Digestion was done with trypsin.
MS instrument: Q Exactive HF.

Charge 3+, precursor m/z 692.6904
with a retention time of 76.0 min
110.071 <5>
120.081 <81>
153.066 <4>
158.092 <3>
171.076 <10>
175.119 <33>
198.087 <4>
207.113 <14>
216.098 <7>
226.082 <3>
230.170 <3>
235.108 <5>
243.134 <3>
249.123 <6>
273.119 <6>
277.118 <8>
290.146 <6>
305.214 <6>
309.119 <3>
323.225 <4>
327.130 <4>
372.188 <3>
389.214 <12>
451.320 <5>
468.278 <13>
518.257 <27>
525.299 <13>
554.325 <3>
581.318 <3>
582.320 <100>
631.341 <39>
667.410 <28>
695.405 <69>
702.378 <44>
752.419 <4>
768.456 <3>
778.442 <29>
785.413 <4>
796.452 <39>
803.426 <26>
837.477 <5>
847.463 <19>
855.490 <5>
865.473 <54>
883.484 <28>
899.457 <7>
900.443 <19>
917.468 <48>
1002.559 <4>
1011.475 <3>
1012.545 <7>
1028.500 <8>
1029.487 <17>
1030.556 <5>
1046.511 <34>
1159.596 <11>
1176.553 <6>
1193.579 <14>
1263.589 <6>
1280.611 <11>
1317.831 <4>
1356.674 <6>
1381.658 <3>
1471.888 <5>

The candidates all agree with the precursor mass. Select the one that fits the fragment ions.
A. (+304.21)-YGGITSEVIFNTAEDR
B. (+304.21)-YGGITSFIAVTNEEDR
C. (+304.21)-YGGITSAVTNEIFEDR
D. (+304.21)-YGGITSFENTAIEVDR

D, namely (+304.21)-YGGITSFENTAIEVDR. How many b and y ions match? 12 for A, 13 for B, 11 for C and 20 for D.

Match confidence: confident
Fragment ions:
582.320	b3
120.081	immonium F
695.405	b4
865.473	b6-H2O
917.468	y8
702.378	y6
796.452	b5
631.341	y5
1046.511	y9
175.119	y1
778.442	b5-H2O
667.410	a4
883.484	b6
518.257	y4
803.426	y7
900.443	y8-NH3
1029.487	y9-NH3
207.113	int SF-CO
1193.579	y10
468.278	b1
525.299	b2
389.214	y3
1280.611	y11
1159.596	b8
1028.500	y9-H2O
277.118	int FE
899.457	y8-H2O
216.098	int NT
1012.545	b7-H2O
290.146	y2
1176.553	y10-NH3
273.119	y2-NH3
1263.589	y11-NH3
249.123	int FE-CO
1356.674	b10-H2O
305.214	cleaved tag
235.108	int SF
1030.556	b7
855.490	a6
1002.559	a7
198.087	int NT-H2O
785.413	y7-H2O
158.092	y1-NH3
554.325	a3
1381.658	y12
243.134	int IE
372.188	y3-NH3
768.456	a5